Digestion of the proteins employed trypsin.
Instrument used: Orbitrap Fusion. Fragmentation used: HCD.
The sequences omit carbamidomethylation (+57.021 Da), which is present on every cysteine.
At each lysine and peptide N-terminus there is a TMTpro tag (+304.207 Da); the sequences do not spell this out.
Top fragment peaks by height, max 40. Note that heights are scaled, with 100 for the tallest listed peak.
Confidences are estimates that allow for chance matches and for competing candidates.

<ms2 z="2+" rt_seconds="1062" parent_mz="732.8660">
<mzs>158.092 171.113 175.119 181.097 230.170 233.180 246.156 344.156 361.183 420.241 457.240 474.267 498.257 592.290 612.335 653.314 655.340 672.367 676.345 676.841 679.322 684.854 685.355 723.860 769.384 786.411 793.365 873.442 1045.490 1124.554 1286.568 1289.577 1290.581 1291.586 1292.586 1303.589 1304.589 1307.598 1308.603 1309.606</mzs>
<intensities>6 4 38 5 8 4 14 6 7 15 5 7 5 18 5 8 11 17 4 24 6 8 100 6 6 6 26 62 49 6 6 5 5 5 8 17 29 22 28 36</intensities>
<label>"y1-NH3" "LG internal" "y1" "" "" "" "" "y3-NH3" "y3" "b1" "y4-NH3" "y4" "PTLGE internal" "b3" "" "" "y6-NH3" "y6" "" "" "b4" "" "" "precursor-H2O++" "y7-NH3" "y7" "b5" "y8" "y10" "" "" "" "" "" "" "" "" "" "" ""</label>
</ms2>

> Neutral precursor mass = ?
1463.717 Da. Working: subtract the proton mass 1.00728 from the m/z, then multiply by 2.

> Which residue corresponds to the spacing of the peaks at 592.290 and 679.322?
A residue mass of 87.032, that of serine (S), matches the observed gap of 87.032.

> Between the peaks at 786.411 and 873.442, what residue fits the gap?
A difference of 87.031 is observed; it matches serine (S), residue mass 87.032.

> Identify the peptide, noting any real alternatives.
DGDSNPTLGER (prob. 99%)

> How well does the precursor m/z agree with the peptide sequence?
m/z calculated: 732.8661. Resulting error: -0.2 ppm.

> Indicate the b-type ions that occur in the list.
b1, b3, b4 and b5.